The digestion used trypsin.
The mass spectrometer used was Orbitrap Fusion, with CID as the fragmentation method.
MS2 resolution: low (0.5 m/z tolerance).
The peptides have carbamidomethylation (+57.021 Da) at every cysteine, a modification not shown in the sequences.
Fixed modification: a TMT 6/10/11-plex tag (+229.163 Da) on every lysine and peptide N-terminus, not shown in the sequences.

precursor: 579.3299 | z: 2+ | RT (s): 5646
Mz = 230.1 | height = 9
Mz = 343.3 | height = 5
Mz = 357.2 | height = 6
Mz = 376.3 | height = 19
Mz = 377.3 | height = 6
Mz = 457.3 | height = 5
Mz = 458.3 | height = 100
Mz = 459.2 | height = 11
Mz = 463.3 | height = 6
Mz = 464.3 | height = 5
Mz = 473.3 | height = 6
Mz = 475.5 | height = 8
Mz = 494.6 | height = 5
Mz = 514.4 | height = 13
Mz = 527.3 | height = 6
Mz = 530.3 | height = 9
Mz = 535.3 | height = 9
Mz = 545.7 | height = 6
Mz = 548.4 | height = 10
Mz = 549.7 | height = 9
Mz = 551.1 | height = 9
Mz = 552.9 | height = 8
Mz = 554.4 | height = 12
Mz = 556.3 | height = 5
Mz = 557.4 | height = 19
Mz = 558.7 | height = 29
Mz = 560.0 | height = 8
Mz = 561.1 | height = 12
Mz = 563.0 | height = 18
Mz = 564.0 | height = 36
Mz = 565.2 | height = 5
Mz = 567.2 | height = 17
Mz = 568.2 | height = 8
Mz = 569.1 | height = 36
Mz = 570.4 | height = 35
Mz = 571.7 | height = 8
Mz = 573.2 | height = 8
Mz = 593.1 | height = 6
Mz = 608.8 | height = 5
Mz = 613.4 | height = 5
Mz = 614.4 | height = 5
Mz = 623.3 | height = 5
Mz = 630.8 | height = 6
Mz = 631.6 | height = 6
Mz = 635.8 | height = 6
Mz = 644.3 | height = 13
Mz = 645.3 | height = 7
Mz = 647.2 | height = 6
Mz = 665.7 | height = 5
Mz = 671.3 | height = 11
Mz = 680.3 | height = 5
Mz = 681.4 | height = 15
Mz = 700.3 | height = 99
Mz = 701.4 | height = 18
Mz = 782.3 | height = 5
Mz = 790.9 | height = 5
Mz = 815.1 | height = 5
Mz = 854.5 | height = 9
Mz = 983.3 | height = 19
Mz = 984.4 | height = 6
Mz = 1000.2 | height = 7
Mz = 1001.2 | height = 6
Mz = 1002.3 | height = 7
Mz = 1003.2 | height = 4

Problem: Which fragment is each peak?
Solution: {"514.4": "y4+", "700.3": "y5+", "343.3": "b1+", "458.3": "b2+", "644.3": "b3+", "854.5": "b5+", "983.3": "b6+", "570.4": "prec-H2O++", "459.2": "b2+ isotope", "645.3": "b3+ isotope", "701.4": "y5+ isotope", "984.4": "b6+ isotope"}

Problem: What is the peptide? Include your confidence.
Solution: LDWPIER
P(correct): 90%
Other possibilities: none in contention

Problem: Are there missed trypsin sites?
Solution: There are none.

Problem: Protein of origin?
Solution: SH3KBP1-binding protein 1 (SHKBP1, Q8TBC3), residues 234 to 240.

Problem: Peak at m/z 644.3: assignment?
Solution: m/z 644.3 is due to b3+, that is, the first 3 residues (LDW), charge 1+.

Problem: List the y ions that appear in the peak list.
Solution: y4 and y5.